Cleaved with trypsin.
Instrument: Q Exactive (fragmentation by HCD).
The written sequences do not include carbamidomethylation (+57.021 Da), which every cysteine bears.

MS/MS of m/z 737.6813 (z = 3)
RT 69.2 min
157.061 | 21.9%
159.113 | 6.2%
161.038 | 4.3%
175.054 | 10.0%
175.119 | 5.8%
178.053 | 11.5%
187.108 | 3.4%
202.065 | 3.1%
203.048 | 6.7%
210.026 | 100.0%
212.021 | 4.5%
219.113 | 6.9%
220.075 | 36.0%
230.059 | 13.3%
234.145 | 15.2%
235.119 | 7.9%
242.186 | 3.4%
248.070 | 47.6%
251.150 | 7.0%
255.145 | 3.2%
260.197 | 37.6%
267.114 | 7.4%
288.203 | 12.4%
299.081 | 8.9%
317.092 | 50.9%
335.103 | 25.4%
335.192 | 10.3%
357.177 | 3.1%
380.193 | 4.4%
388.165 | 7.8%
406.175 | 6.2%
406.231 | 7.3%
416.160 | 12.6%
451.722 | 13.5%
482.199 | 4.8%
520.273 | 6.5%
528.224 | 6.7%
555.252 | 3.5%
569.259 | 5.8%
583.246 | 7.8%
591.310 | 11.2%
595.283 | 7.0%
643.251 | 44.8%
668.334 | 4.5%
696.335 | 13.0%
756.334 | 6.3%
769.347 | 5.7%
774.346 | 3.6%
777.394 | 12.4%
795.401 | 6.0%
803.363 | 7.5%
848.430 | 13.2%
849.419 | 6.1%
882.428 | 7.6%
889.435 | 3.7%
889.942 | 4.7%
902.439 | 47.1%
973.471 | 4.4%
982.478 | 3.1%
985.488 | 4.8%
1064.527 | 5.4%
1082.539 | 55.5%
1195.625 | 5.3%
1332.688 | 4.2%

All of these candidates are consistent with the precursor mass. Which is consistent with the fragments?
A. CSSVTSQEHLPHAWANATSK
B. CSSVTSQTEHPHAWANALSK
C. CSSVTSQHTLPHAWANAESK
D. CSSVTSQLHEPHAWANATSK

Answer: A, CSSVTSQEHLPHAWANATSK. The number of matched b and y ions is 16 for A, 6 for B, 6 for C and 14 for D.

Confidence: 99%
Identified fragments: 234.15 (y2); 335.19 (y3); 406.23 (y4); 520.27 (y5); 591.31 (y6); 777.39 (y7); 848.43 (y8); 985.49 (y9); 1082.54 (y10); 1195.63 (y11); 1332.69 (y12); 795.40 (y14++); 889.44 (y16++); 982.48 (y18++); 248.07 (b2); 335.10 (b3); 380.19 (y7-H2O++); 1064.53 (y10-H2O); 230.06 (b2-H2O); 317.09 (b3-H2O); 416.16 (b4-H2O); 220.08 (a2); 159.11 (SV-CO internal); 187.11 (SV internal); 235.12 (PH internal); 251.15 (HL internal); 482.20 (SQEH internal); 889.94 (y16++ M+1)